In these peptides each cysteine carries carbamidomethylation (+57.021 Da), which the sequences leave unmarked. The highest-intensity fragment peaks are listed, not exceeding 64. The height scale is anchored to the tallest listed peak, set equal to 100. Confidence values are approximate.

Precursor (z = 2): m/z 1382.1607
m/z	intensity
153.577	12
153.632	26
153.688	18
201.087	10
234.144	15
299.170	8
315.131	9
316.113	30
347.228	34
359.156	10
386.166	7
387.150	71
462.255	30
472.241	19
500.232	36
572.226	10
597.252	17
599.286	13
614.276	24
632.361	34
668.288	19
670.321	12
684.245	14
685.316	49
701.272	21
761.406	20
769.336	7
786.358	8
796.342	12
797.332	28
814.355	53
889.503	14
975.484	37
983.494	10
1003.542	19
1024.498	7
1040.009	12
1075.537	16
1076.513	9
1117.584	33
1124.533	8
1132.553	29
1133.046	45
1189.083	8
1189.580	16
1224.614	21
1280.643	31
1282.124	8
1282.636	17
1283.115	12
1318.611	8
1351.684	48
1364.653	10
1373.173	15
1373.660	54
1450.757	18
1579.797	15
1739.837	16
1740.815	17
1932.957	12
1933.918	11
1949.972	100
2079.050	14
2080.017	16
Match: AEDAINAEPLCEVAYNNKEGIDLSK [near certain, 99%]
PTMs: only the fixed ones | Calculated monoisotopic mass: 2762.3069 Da | Precursor error: -0.0 ppm | Bond coverage: 20 of 24 | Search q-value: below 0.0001 | Neutral mass: 2762.307 Da | Order taken from the database: A1-E2, P9-L10, G20-I21, S24-K25
Identified fragments: 234.144 y2+, 347.228 y3+, 462.255 y4+, 632.361 y6+, 761.406 y7+, 889.503 y8+, 1003.542 y9+, 1117.584 y10+, 1280.643 y11+, 1351.684 y12+, 1450.757 y13+, 1579.797 y14+, 1739.837 y15+, 1949.972 y17+, 975.484 y17++, 1040.009 y18++, 1075.537 y19++, 1132.553 y20++, 1189.083 y21++, 1224.614 y22++, 1282.124 y23++, 201.087 b2+, 316.113 b3+, 387.150 b4+, 500.232 b5+, 614.276 b6+, 685.316 b7+, 814.355 b8+, 1024.498 b10+, 1932.957 y17-NH3+, 597.252 b6-NH3+, 668.288 b7-NH3+, 796.342 b8-H2O+, 797.332 b8-NH3+, 359.156 a4+, 472.241 a5+, 786.358 a8+, 1373.173 prec-H2O++, 1373.660 prec-NH3++, 299.170 int(AIN), 315.131 int(NAE), 599.286 int(PLCEV), 670.321 int(PLCEVA), 1133.046 y20++ isotope, 1189.580 y21++ isotope, 1282.636 y23++ isotope

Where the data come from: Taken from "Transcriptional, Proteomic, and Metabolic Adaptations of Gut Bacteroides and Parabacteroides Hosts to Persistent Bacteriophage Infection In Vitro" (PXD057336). Proteins were digested with trypsin. For these measurements the instrument was Orbitrap Exploris 480 and fragmentation was done by HCD.